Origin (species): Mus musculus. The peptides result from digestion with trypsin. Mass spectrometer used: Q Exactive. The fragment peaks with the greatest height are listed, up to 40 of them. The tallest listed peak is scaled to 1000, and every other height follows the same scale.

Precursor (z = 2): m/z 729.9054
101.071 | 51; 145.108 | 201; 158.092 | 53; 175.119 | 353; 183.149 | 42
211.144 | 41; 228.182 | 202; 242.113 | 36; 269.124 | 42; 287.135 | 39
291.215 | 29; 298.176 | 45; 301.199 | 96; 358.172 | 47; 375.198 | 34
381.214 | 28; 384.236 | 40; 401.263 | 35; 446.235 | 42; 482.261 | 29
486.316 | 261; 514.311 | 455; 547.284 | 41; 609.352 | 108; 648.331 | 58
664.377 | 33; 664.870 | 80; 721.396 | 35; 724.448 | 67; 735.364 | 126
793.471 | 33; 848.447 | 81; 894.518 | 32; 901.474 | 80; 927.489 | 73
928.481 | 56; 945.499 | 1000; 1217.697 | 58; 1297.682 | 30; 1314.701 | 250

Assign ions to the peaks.
175.119 is y1; 375.198 is y3; 446.235 is y4; 547.284 is y5; 648.331 is y6; 735.364 is y7; 848.447 is y8; 945.499 is y9; 1217.697 is y10; 609.352 is y10++; 242.113 is b2; 514.311 is b3; 724.448 is b5; 158.092 is y1-NH3; 287.135 is y2-NH3; 358.172 is y3-NH3; 927.489 is y9-H2O; 928.481 is y9-NH3; 664.377 is y11-H2O++; 664.870 is y11-NH3++; 793.471 is b6-H2O; 894.518 is b7-H2O; 486.316 is a3; 721.396 is precursor-NH3++; 183.149 is int(PL-CO); 211.144 is int(PL); 298.176 is int(PLS); 401.263 is int(QK[iTRAQ4plex]); 101.071 is immonium Q; 145.108 is whole tag

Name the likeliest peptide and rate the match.
[Acetyl]-AQK[iTRAQ4plex]PLSTTAAER
Estimated probability: 0.99

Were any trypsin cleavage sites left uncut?
No missed cleavages.

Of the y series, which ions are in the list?
y1, y3, y4, y5, y6, y7, y8, y9 and y10.

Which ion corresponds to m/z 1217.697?
At m/z 1217.697: y10, corresponding to the last 10 residues (KPLSTTAAER), charge 1+.